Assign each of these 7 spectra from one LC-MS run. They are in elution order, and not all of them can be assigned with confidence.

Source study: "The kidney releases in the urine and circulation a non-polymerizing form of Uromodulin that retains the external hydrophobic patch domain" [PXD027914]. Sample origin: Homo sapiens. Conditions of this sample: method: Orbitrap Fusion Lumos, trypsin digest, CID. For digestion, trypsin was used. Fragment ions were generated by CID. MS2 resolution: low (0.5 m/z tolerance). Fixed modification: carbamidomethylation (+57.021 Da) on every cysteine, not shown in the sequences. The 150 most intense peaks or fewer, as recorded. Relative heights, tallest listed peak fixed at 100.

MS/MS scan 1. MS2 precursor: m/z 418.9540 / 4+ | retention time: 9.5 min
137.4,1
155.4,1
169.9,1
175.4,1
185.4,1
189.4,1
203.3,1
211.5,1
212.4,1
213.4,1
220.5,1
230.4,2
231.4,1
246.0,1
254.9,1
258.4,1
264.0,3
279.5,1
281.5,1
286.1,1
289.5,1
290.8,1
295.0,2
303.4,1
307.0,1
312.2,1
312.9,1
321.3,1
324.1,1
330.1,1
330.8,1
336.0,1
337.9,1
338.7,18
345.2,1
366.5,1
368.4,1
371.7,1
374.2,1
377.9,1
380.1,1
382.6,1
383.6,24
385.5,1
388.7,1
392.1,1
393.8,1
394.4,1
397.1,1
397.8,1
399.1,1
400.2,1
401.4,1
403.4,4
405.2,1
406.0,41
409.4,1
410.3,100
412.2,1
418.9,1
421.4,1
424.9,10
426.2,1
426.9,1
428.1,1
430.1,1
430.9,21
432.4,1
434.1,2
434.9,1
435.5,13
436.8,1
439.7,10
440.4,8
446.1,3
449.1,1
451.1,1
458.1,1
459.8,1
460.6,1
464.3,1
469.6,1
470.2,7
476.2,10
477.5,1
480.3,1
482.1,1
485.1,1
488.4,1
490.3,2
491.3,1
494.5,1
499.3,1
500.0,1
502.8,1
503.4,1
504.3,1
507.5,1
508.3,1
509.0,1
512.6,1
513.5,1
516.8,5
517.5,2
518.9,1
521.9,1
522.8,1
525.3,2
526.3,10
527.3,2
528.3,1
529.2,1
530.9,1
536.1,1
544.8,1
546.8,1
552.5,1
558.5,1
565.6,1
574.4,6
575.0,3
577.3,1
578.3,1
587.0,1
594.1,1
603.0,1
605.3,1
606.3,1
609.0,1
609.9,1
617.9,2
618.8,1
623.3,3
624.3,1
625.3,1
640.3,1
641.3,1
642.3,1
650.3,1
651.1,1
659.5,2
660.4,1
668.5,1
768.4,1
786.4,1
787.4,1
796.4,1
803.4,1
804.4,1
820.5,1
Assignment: TKPREEQYN(+0.98)STYR (90%)
Peak labels:
  338.7 y2 +YR
  439.7 y3 +T
  264.0 y4(2+) +S
  435.5 b7(2+)
  383.6 b9(3+) +YN(+0.98)
  617.9 b10(2+) +S

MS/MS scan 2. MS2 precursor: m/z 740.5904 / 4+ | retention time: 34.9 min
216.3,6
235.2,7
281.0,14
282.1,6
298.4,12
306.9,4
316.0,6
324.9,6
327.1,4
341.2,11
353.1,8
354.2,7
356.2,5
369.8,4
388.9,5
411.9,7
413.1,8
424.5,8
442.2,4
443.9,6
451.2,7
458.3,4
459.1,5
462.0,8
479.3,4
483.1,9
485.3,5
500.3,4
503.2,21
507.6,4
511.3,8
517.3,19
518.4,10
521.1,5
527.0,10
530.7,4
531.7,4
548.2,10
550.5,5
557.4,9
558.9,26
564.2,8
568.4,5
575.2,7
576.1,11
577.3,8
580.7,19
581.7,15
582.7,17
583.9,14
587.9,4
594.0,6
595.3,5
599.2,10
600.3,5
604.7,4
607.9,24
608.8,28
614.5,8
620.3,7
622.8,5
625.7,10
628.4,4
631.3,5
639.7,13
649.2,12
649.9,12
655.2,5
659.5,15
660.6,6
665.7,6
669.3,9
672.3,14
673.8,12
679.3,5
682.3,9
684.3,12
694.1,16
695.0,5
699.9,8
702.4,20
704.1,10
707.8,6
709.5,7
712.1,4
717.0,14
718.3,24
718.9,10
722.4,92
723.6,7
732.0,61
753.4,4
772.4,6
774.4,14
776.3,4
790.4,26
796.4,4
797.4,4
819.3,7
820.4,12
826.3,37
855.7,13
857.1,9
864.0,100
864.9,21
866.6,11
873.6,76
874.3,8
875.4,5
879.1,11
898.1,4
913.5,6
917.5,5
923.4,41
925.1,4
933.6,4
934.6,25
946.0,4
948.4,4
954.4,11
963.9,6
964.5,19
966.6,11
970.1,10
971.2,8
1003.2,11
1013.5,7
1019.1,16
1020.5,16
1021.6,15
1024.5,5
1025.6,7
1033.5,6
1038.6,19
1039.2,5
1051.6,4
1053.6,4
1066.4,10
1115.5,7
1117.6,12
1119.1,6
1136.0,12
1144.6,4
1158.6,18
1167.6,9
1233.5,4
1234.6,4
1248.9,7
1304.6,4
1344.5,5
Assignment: HYTNSSQ(+0.98)DVTVPCRVPPPPPCCHPR (70%); or HYTN(+0.98)SSQDVTVPCRVPPPPPCCHPR (30%)
The fragments leave the site open.
Peak labels under the best match:
  826.3 y6
  923.4 y7 +P
  1020.5 y8 +P
  1117.6 y9 +P
  607.9 y10(2+) +P
  864.0 y14(2+)
  1136.0 y19(2+)
  819.3 b7
  1033.5 b9 +DV
  517.3 b9(2+)
  1233.5 b11 +TV
  873.6 b15(2+)
  1019.1 b18(2+) +PPP
  672.3 b6-H2O

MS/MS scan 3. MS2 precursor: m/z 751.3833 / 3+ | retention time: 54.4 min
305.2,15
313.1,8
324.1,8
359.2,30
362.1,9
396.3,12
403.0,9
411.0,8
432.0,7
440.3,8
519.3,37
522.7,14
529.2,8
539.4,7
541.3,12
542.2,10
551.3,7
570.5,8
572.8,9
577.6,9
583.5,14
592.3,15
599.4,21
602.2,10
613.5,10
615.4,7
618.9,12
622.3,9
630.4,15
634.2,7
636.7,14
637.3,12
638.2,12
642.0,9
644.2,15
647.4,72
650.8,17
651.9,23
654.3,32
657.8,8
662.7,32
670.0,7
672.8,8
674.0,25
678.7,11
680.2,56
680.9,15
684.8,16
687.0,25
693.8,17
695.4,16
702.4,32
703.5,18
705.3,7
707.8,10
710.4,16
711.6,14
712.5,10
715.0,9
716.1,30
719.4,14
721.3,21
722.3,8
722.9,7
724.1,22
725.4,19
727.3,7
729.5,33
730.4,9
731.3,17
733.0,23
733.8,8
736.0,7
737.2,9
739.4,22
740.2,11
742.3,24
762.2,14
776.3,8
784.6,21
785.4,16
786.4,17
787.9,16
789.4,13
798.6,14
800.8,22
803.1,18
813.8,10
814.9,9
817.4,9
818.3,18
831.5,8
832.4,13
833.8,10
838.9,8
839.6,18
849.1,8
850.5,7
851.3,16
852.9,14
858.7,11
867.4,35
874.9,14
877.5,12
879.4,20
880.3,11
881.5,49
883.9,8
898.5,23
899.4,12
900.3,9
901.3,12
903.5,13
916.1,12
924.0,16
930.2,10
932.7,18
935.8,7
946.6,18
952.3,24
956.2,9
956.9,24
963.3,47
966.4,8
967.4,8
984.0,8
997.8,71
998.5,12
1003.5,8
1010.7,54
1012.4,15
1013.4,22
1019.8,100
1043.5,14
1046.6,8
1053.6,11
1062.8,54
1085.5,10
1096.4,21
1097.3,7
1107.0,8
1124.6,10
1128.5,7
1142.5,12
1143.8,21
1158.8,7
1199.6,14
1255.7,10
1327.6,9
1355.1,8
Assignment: KEGYSN(+0.98)ISYIVVNHQGISSR (90%)
Peak labels:
  519.3 y5
  647.4 y6 +Q
  784.6 y7 +H
  898.5 y8 +N
  687.0 y12(2+)
  1062.8 y19(2+)
  680.2 b6
  1043.5 b9 +ISY
  1255.7 b11 +IV
  867.4 b15(2+)
  997.8 y18(2+) or y9
  899.4 y8 iso1

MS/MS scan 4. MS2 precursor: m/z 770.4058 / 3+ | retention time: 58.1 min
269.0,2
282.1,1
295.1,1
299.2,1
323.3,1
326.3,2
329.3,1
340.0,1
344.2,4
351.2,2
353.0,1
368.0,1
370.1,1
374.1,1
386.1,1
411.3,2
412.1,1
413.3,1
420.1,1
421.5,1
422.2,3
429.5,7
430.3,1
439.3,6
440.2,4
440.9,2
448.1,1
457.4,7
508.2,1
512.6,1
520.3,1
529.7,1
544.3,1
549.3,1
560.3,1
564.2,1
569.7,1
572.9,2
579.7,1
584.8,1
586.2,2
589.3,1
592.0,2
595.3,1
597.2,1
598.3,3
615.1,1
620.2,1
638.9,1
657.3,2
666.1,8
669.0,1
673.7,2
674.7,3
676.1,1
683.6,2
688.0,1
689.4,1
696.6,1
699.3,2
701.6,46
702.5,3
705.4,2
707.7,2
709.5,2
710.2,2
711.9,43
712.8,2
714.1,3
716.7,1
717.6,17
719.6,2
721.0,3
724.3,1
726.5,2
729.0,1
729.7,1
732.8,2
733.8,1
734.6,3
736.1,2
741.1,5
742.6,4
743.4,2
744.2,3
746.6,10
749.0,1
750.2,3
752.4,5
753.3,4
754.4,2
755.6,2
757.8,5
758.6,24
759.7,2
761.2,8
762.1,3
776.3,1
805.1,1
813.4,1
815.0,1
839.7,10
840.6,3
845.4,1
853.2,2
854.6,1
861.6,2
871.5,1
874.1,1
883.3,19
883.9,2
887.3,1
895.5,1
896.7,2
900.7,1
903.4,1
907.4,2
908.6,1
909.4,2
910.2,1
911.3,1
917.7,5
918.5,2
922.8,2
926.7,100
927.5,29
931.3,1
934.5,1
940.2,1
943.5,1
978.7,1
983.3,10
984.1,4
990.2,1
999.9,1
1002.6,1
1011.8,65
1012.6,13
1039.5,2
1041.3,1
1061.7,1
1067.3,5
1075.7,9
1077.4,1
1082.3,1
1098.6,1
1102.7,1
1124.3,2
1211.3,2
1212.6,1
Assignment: ASQGISSYLAWYQQ(+0.98)KPGKAPK (20%); or ASQGISSYLAWYQQKPGKAPK picked at isotope +1 (20%); or ASQGISSYLAWYQ(+0.98)QKPGKAPK (10%)
Peak labels under the best match:
  701.6 y12(2+)
  758.6 y13(2+) +L
  839.7 y14(2+) +Y
  883.3 y15(2+) +S
  926.7 y16(2+) +S
  983.3 y17(2+) +I
  1011.8 y18(2+) +G
  1075.7 y19(2+) +Q
  717.6 y19(3+)
  344.2 b4
  457.4 b5 +I
  711.9 y19-H2O(3+)
  439.3 b5-H2O
  666.1 b18(3+) or y11(2+)

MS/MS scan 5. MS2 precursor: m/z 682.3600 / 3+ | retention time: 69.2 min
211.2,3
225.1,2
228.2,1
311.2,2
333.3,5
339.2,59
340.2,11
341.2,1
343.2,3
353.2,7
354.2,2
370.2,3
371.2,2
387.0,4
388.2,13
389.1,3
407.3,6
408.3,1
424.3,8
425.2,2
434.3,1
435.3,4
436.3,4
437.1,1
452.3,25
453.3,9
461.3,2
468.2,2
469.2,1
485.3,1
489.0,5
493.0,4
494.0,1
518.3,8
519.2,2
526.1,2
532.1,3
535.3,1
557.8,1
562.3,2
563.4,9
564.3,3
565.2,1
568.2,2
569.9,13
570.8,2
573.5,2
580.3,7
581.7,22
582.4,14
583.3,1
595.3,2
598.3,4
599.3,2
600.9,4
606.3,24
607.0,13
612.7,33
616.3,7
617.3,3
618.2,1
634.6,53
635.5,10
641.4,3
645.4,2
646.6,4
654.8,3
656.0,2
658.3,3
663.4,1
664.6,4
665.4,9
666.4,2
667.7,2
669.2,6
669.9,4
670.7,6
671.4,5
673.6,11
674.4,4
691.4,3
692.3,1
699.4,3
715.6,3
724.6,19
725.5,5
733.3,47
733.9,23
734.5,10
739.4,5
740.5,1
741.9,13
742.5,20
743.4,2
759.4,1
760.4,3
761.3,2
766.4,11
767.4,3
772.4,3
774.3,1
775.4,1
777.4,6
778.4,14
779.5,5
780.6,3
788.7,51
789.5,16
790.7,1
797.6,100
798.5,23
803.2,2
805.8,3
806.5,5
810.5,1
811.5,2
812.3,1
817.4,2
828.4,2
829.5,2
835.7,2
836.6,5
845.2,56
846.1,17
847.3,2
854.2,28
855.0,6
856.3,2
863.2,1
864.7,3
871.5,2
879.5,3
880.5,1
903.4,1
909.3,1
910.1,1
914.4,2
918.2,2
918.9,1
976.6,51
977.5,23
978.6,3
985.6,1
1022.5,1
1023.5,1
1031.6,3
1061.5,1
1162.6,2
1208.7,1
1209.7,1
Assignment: not identified

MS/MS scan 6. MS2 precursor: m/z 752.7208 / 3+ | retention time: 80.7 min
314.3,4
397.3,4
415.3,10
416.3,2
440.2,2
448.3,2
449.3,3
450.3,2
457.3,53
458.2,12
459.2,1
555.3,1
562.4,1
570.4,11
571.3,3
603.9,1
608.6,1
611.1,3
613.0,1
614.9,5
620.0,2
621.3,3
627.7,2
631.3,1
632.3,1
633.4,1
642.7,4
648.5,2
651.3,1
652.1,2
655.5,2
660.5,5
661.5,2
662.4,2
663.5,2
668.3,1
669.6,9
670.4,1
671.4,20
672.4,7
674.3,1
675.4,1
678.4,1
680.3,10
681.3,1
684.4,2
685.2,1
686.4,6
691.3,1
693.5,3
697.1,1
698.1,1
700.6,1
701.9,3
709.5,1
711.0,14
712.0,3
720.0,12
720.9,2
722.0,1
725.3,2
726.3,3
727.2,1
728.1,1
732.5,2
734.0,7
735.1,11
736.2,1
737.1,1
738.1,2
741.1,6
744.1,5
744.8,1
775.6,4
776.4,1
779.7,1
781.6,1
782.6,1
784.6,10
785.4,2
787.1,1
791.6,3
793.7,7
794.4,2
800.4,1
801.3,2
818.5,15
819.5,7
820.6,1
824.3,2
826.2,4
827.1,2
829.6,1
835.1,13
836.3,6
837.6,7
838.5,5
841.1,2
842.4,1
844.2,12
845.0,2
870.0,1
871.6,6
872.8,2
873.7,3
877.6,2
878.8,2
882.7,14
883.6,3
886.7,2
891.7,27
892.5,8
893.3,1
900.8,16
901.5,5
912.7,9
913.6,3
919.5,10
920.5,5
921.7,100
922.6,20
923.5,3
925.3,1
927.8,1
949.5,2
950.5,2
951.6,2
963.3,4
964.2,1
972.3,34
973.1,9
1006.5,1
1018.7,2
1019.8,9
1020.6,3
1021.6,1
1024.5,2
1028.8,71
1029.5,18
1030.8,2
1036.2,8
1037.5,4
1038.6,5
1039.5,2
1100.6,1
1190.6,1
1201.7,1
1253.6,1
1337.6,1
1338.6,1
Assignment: TVLTPATNHMGN(+0.98)VTFTIPANR (50%); or TVLTPATN(+0.98)HMGNVTFTIPANR (45%)
The fragments leave the site open.
Peak labels under the best match:
  457.3 y4
  570.4 y5 +I
  671.4 y6 +T
  818.5 y7 +F
  919.5 y8 +T
  837.6 y15(2+)
  921.7 y17(2+) +PA
  972.3 y18(2+) +T
  1028.8 y19(2+) +L
  314.3 b3 +TVL
  415.3 b4 +T
  684.4 b7 +PAT
  620.0 b12(2+)
  669.6 b13(2+) +V
  720.0 b14(2+) +T
  844.2 b16(2+) +FT
  900.8 b17(2+) +I
  912.7 y17-H2O(2+)
  397.3 b4-H2O
  711.0 b14-H2O(2+)
  784.6 b15-H2O(2+)
  835.1 b16-H2O(2+)
  891.7 b17-H2O(2+)
  416.3 b4 iso1
  458.2 y4 iso1
  571.3 y5 iso1
  672.4 y6 iso1
  819.5 y7 iso1
  920.5 y8 iso1

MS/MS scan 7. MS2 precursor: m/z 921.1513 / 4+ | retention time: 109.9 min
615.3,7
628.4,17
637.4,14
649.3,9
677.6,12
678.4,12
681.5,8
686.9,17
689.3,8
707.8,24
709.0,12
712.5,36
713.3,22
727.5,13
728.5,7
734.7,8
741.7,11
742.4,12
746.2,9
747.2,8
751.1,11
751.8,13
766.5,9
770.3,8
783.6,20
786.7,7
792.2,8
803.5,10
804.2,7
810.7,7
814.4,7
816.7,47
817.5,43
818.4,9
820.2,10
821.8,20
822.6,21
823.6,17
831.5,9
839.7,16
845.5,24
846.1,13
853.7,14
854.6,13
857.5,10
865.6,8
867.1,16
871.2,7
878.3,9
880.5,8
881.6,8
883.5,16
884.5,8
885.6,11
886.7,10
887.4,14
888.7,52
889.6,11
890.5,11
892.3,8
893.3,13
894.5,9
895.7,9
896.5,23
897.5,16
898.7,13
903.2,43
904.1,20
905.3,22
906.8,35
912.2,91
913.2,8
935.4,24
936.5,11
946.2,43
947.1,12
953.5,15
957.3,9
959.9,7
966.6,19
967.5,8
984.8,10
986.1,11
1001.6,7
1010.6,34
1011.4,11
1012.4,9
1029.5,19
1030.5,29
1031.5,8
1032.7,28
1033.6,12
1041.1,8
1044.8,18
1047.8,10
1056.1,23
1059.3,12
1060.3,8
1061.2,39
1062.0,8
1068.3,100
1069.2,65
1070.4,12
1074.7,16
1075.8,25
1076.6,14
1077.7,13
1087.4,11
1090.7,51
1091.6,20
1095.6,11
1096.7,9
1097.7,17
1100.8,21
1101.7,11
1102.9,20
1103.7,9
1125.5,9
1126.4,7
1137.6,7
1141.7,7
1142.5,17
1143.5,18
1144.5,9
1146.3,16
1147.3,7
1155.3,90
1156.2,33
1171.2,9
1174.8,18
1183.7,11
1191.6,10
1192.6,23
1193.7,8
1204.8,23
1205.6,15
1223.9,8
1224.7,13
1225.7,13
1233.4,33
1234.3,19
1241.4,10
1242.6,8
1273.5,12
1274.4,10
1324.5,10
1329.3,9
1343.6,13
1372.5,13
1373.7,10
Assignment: NTCNHDEDTWVECEDPFDLRLVGGDNLCSGR picked at isotope +1 (98%)
Peak labels:
  878.3 y8
  935.4 y9 +G
  888.7 y16(2+)
  946.2 y17(2+) +D
  1010.6 y18(2+) +E
  1090.7 y19(2+) +C
  1155.3 y20(2+) +E
  1204.8 y21(2+) +V
  865.6 y22(3+) +W
  871.2 b7
  1087.4 b9 +DT
  1273.5 b10 +W
  1372.5 b11 +V
  953.5 b15(2+)
  1068.3 b27(3+)
  689.3 y6-NH3
  936.5 y9 iso1
  1274.4 b10 iso1